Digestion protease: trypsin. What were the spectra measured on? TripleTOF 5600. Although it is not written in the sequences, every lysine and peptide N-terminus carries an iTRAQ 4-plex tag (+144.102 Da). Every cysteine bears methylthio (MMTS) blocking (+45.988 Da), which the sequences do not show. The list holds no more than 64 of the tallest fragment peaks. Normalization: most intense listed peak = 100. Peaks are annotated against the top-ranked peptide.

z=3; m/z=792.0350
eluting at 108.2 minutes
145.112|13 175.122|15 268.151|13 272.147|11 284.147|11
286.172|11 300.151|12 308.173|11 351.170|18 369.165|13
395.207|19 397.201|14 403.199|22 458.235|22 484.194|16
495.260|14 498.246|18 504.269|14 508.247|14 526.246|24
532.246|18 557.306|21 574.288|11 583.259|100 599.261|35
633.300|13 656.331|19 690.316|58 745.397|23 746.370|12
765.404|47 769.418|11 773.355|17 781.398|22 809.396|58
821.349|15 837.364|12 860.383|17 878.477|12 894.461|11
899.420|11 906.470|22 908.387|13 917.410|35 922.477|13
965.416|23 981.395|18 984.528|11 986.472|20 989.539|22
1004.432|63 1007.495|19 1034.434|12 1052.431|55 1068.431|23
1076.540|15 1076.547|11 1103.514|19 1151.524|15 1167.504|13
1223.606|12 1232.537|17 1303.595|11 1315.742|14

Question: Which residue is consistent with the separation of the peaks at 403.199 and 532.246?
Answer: The step is 129.047; glutamate (E) has residue mass 129.043 and matches it.

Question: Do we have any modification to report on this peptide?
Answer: Yes. To be listed: oxidation on M3.

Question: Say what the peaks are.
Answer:
175.122  y1
308.173  b1
395.207  b2
403.199  y3
532.246  y4
599.261  b4
633.300  y5
690.316  y6
745.397  b6-CH4SO
781.398  a6
809.396  b6
821.349  y7
908.387  y8
922.477  b7
965.416  y9
1034.434  y10-H2O
1052.431  y10
1076.547  b9-H2O
1151.524  y11
1223.606  b10

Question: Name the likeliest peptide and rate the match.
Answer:
- YSM(ox)GPLLTAEVSGSMGTENNR, probability 0.98

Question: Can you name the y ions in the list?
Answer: y1, y3, y4, y5, y6, y7, y8, y9, y10 and y11.

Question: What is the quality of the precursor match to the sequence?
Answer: Theory gives m/z 792.0427; the error is then -9.7 ppm.

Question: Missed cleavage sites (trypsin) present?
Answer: None were missed.

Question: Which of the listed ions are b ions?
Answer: b1, b2, b4, b6, b7 and b10.